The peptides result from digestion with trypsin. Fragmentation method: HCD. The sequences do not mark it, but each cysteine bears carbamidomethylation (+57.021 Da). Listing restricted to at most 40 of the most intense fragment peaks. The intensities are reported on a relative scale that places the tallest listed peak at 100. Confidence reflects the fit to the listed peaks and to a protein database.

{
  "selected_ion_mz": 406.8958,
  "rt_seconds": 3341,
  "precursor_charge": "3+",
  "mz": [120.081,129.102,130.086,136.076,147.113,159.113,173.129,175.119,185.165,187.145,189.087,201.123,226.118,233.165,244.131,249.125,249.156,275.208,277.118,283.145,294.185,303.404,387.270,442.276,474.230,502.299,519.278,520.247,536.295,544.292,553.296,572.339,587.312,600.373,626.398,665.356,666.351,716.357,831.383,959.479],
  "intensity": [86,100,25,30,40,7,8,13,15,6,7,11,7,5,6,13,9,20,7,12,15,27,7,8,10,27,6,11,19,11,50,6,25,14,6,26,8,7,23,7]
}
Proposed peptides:
#1 ITRTDIEDKK	0.99
Formula: C51H91N15O19 | Precursor error: +3.3 ppm | Intensity explained: 40% | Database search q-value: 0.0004 | Precursor neutral mass: 1217.666 Da | Residues whose order the peaks leave open: T2-D5, E7-D8
Peak annotations: 147.11 (y1) | 275.21 (y2) | 519.28 (y4) | 553.30 (y9²⁺) | 587.31 (b5) | 129.10 (y1-H2O) | 130.09 (y1-NH3) | 544.29 (y9-H2O²⁺) | 187.15 (a2) | 474.23 (internal TRTD)